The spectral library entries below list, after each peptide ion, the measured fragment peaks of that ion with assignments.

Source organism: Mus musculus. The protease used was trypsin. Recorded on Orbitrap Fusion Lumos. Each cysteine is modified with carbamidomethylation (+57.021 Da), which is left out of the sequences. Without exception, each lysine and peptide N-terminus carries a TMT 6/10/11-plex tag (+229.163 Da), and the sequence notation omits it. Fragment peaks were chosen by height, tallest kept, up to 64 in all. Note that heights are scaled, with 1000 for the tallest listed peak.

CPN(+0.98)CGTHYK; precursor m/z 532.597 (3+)
133.043   85 = C(cam) immonium
136.076   52 = Y immonium
141.103   51
158.093   38
173.150   52
175.119   152
176.160   58
188.160   49
230.171   749 = cleaved tag
239.114   41 = int TH
248.181   91
255.146   62
273.135   68 = int HY-CO
274.188   305
278.642   70
301.130   59 = int HY
310.158   35
316.219   50
327.150   36
329.194   36
336.155   59
338.703   241 = y3++
358.229   40
362.207   156 = a1
376.276   880 = y1
383.215   56
390.202   462 = b1
391.186   72
491.288   151
497.753   91 = y6++
500.294   252
505.265   40
505.319   35
506.221   34
508.261   46
515.226   56
539.340   1000 = y2
556.276   44
576.356   36
591.336   37
602.281   424 = b3
603.794   73 = y8++
622.378   66
627.367   34
629.353   35
676.399   167 = y3
726.399   188
734.317   52 = a4
744.355   36
762.312   125 = b4
771.347   42
772.349   43
819.333   177 = b5
824.443   46
834.468   54 = y5
842.453   50
876.355   66
892.386   125 = a6
902.370   97 = b6-H2O
905.533   50
906.534   67
907.487   45
908.543   50
920.381   136 = b6
ID confidence: almost certain

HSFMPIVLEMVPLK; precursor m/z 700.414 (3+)
120.081   198 = F immonium
136.076   169
153.066   43
159.092   57
169.134   69 = int VP-CO
175.119   42
176.160   49
183.150   300 = int PI-CO
185.165   79 = int IV-CO
197.129   52 = int VP
198.088   74
211.145   116 = int PI
213.160   60 = int IV
230.171   668 = cleaved tag
243.134   109 = int LE
248.181   247
285.120   66
287.172   93
293.711   55 = y3++
301.169   94 = b3++
310.213   85 = int PIV
343.255   74
352.692   69
366.690   227 = b4++
367.230   65 = b1
376.277   676 = y1
415.216   359 = b5++
430.286   41
433.297   51
454.262   72 = b2
457.761   163
471.758   354 = b6++
474.333   39
489.361   258 = y2
507.295   59
521.292   188 = b7++
523.345   77
573.336   56 = a3
583.320   36 = b3-H2O
584.397   46
586.414   1000 = y3
601.331   235 = b3
626.446   43
630.383   72
632.363   43
655.434   44
658.377   436
677.420   151
685.483   94 = y4
696.361   54
704.377   93 = a4
712.420   69
732.371   888 = b4
745.445   38
809.445   57
816.523   47 = y5
826.504   145
829.424   41 = b5
854.499   168
914.513   113 = a6
925.574   52
942.508   323 = b6
953.567   46
1041.577   178 = b7
ID confidence: almost certain

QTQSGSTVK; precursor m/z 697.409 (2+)
123.153   64
140.191   64
146.639   63
146.649   56
158.124   70
173.150   97
176.160   111
188.160   105
230.171   1000 = cleaved tag
247.197   90
292.672   72
330.235   185 = a1
336.220   66
358.229   469 = b1
365.240   69
376.276   389 = y1
424.944   63
459.276   109 = b2
475.348   75 = y2
498.758   65
523.781   69
530.739   72
562.803   91
576.392   71 = y3
587.336   168 = b3
624.628   74
639.891   78
688.896   78 = p-NH3++
720.447   97 = y5
793.554   72
807.477   137 = y6
818.420   72 = b6
919.470   124 = b7
935.537   92 = y7
1064.847   64
1164.640   89
1236.680   172
1237.681   230
1239.690   164
1328.965   83
ID confidence: almost certain

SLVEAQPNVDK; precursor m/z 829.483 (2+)
120.081   32
173.150   59
175.119   70
175.157   23
176.160   79
178.294   27
186.124   23
186.153   49
188.160   87
212.103   103 = int PN
229.118   33 = int VE
229.167   24
230.171   1000 = cleaved tag
246.156   32
248.181   89
273.213   27
289.208   96 = a1
299.192   26
311.172   43 = int PNV
316.219   33
317.203   393 = b1
323.135   27
344.214   78
359.250   32 = y1-NH3
376.276   553 = y1
390.207   33
393.235   30
402.292   180 = a2
412.277   46 = b2-H2O
426.199   51 = int EAQP
429.303   44
430.287   356 = b2
438.267   64
473.331   25
491.304   122 = y2
501.360   78 = a3
506.319   34
529.218   22
529.355   273 = b3
542.310   22
546.247   22
572.324   69
590.372   57 = y3
607.829   30
630.403   85 = a4
644.340   32
646.350   35
658.398   375 = b4
701.441   44 = a5
704.415   55 = y4
729.435   251 = b5
746.363   38
746.462   100
801.467   372 = y5
857.494   187 = b6
911.516   29 = y6-H2O
912.501   51 = y6-NH3
914.480   59
1001.562   35
1088.519   29
1129.598   36 = y8
1228.675   28 = y9
1486.809   23
1501.833   30
ID confidence: almost certain